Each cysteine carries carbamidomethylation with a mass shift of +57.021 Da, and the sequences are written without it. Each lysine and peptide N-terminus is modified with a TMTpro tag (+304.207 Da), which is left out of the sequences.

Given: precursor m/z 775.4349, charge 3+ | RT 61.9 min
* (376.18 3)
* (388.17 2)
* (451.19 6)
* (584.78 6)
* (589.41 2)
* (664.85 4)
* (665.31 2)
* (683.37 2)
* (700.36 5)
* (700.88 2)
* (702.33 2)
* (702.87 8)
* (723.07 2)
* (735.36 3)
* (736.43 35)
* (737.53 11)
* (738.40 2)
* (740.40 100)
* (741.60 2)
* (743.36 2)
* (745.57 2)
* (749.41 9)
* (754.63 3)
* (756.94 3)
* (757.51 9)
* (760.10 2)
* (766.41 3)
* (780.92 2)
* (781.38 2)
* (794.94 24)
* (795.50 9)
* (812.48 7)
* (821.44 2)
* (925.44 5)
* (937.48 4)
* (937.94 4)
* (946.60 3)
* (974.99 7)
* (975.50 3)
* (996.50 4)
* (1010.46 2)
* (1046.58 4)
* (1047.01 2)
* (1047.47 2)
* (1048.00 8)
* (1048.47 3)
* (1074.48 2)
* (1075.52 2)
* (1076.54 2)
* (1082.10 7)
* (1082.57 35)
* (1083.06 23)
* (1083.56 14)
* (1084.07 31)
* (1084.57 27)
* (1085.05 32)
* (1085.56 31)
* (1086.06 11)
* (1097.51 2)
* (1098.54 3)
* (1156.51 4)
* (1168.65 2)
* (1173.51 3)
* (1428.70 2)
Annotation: 376.18 is b1, 451.19 is y1, 664.85 is y6(2+), 683.37 is b4, 700.36 is y7(2+), 736.43 is y4, 737.53 is y4 M+1, 756.94 is y8(2+), 794.94 is b9(2+), 812.48 is b5, 925.44 is b6, 946.60 is y11(2+), 974.99 is y12(2+), 996.50 is b7, 1156.51 is b8
Best match: AGSYEIACKPGMK
Chance of being right: 0.99
Mods: only the fixed ones
Intensity explained: 22%
From protein: Ferrous iron transport periplasmic protein EfeO, contains peptidase-M75 domain and (Frequently) cupredoxin-like domain (KY5_2273, A0A291Q6D4)
Protein positions: 106-118
Protein's organism: Streptomyces formicae
Order not shown by the fragments: S3-Y4, P10-M12

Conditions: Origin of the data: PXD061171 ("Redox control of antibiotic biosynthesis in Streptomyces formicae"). The sample analysed here came from Streptomyces formicae. Conditions of this sample: material: whole-cell biomass; medium: SFM agar; time: 5 days growth. Digestion protease: trypsin. Instrument: Orbitrap Eclipse; fragmentation: CID. Low-resolution MS/MS; allow 0.5 m/z on fragment masses.